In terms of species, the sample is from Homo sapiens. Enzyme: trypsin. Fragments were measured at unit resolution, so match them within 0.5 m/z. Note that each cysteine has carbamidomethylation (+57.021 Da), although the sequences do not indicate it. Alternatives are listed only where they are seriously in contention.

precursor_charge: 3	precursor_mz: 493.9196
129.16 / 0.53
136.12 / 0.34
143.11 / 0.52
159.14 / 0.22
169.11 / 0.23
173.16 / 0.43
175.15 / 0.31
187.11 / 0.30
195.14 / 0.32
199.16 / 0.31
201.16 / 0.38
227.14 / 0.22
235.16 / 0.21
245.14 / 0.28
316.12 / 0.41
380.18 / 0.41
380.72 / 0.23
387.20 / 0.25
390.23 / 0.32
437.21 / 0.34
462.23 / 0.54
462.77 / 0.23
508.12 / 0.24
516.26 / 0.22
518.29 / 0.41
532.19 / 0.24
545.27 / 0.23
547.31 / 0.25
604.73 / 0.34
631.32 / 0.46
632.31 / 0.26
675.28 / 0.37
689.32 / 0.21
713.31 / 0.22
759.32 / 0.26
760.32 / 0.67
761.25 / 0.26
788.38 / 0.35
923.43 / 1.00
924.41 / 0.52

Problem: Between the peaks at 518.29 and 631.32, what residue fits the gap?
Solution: For a gap of 113.03, the match is leucine or isoleucine (L/I), with residue mass 113.08.

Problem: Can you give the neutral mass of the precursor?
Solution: It comes to 1478.737 Da, via (m/z − 1.00728) × 3.

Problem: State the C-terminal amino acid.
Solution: Arginine, written R.

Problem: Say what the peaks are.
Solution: imm. Y = 136.12, b2 = 143.11, y1 = 175.15, y6²⁺ = 380.72, b4 = 387.20, y3 = 390.23, y7²⁺ = 462.23, y4 = 518.29, y9²⁺ = 547.31, y10²⁺ = 604.73, y5 = 631.32, y6 = 760.32, y6+i = 761.25, y7 = 923.43, y7+i = 924.41

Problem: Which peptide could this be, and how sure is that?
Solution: AAEDAVYELQSKR
ID confidence: 0.99
Could also be: n/a

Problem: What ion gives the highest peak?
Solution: The identity of the m/z 923.43 peak is y7: the last 7 residues (YELQSKR), charge 1+.

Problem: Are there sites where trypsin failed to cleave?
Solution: The chain stayed uncut after K12, which makes 1.

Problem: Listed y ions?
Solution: y1, y3, y4, y5, y6, y7, y9 and y10.